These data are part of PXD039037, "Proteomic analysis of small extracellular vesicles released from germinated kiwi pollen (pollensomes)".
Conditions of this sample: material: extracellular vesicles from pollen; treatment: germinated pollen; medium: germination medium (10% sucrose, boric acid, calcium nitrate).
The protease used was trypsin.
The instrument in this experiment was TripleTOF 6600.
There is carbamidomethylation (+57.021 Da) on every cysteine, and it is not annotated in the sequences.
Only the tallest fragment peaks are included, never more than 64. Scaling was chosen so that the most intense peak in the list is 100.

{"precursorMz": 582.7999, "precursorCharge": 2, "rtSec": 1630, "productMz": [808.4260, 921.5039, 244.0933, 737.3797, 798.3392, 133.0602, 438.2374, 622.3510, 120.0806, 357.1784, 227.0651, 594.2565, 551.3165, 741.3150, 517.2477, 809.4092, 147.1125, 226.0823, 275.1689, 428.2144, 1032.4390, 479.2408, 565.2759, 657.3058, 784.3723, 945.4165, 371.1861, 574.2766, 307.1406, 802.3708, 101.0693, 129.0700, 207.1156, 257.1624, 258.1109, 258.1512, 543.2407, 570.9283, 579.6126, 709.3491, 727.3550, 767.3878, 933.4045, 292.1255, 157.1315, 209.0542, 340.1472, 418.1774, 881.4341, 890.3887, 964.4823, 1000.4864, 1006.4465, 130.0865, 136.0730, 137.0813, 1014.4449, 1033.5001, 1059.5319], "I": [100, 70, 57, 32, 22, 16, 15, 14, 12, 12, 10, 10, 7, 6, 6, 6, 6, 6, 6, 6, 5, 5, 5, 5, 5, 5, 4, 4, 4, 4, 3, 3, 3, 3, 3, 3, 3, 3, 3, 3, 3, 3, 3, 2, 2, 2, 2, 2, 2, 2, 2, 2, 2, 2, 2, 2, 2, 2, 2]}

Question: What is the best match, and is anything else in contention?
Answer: {"DQLADALYQK": "99%"}

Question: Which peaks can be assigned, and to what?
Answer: y1 147.1125, y2 275.1689, y3 438.2374, y4 551.3165, y5 622.3510, y6 737.3797, y7 808.4260, y8 921.5039, b2 244.0933, b3 357.1784, b4 428.2144, b5 543.2407, b7 727.3550, y1-NH3 130.0865, y2-H2O 257.1624, b2-H2O 226.0823, b2-NH3 227.0651, b3-NH3 340.1472, b7-H2O 709.3491, b9-H2O 1000.4864, p-NH3^2 574.2766, int. ADA 258.1109, Imm-Q 101.0693, Imm-Y 136.0730

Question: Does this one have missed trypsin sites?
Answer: Zero.

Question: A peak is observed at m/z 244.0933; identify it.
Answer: m/z 244.0933: b2, the first 2 residues (DQ), charge 1+.

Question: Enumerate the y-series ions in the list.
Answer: y1, y2, y3, y4, y5, y6, y7 and y8.